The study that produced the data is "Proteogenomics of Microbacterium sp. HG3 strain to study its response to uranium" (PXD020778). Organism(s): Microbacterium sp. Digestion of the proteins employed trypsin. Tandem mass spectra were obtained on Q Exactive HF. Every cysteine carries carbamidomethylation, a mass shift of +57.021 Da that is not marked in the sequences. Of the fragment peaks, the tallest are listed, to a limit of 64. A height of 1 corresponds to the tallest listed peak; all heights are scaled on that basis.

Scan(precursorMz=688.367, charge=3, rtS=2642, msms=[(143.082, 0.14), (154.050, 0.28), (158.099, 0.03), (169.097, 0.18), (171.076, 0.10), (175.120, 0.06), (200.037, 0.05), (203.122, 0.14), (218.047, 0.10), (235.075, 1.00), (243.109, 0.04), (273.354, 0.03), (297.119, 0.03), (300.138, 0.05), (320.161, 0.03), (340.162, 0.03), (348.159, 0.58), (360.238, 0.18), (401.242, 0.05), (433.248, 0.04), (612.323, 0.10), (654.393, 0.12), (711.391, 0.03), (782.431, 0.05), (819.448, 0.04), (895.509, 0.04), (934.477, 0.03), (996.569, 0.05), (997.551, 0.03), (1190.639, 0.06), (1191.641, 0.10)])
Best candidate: SM[Oxidation]IIPAMLGHTIAVHDGRK
Probability: 99%
Modified residues: oxidation on M2
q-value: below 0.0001
Order not fixed by the main ion series: S1-M2, I4-L8, G9-H10, H15-D16, G17-K19
Labelled peaks: 169.097 is int(PA), 171.076 is b2-CH4SO, 235.075 is b2, 300.138 is int(PAM), 320.161 is a3, 348.159 is b3, 360.238 is y3, 612.323 is y5, 711.391 is y6, 782.431 is y7, 895.509 is y8, 996.569 is y9, 1190.639 is y11